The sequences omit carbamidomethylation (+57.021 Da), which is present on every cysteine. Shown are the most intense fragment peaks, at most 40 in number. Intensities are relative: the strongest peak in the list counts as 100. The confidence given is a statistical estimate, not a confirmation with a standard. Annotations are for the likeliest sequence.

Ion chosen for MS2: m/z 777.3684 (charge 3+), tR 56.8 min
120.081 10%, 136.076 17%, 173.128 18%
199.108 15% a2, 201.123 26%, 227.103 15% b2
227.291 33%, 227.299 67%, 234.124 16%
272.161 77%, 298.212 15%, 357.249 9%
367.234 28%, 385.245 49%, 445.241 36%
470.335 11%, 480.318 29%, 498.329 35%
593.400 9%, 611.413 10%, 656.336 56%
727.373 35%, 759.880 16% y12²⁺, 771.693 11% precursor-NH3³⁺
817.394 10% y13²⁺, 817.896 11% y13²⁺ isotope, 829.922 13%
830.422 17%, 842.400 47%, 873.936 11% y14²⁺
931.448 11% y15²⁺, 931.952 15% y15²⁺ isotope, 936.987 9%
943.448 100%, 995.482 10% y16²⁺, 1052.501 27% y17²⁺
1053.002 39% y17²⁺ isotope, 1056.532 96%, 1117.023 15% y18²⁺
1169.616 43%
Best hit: PENQDIDWTLLEGETREER
Reliability: 90%
Competing matches: n/a
PTMs: none; Calculated monoisotopic mass: 2329.0822 Da; Error: +0.5 ppm; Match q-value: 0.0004; Species: Homo sapiens; Precursor neutral mass: 2329.083 Da

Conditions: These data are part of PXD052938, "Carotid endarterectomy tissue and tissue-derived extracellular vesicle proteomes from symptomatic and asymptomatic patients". Organism of origin: Homo sapiens. Proteins were subjected to digestion with trypsin. Measured on Orbitrap Exploris 480 (HCD).